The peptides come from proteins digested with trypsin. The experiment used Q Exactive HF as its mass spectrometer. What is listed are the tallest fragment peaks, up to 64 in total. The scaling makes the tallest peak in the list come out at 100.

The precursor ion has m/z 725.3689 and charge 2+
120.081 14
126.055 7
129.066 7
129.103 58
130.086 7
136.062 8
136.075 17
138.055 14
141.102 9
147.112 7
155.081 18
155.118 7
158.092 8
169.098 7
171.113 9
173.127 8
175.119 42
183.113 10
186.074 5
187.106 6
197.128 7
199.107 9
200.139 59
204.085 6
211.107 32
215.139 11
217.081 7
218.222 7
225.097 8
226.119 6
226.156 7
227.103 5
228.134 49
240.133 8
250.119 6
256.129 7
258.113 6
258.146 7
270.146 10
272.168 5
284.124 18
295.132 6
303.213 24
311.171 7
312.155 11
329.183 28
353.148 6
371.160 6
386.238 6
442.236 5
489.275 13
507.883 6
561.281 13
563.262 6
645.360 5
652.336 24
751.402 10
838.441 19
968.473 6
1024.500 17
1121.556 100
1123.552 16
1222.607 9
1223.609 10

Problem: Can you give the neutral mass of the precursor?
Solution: 1448.723 Da = 2 × (m/z − 1.00728).

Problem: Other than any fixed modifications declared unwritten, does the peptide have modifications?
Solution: No modifications to list.

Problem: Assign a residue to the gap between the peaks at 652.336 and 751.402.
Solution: Delta = 99.066; match: valine (V) (residue mass 99.068).

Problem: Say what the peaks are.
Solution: 136.075 = Y immonium | 155.081 = internal-PG | 158.092 = y1-NH3 | 169.098 = internal-SV-H2O | 171.113 = internal-TP-CO | 175.119 = y1 | 187.106 = internal-SV | 197.128 = internal-LT-H2O | 199.107 = internal-TP | 200.139 = a2 | 211.107 = b2-NH3 | 215.139 = internal-LT | 217.081 = internal-ES | 228.134 = b2 | 240.133 = internal-EK-H2O | 256.129 = internal-TPG | 258.146 = internal-EK | 284.124 = internal-PGE | 303.213 = y2 | 311.171 = b3-H2O | 312.155 = b3-NH3 | 329.183 = b3 | 489.275 = y4 | 561.281 = y10²⁺ | 652.336 = y5 | 751.402 = y6 | 838.441 = y7 | 1024.500 = y9 | 1121.556 = y10 | 1222.607 = y11 | 1223.609 = y11 M+1

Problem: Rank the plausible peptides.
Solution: NLTPGESVYGEKR (99%)

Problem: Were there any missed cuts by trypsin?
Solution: 1: after K12.

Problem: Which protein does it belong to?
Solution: rRNA 2'-O-methyltransferase fibrillarin (Aud_008143, A0A8H3NWX4, Aspergillus udagawae), residues 103 to 115 (other genes whose proteins hold it: 3).

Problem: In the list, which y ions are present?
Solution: y1, y2, y4, y5, y6, y7, y9, y10 and y11.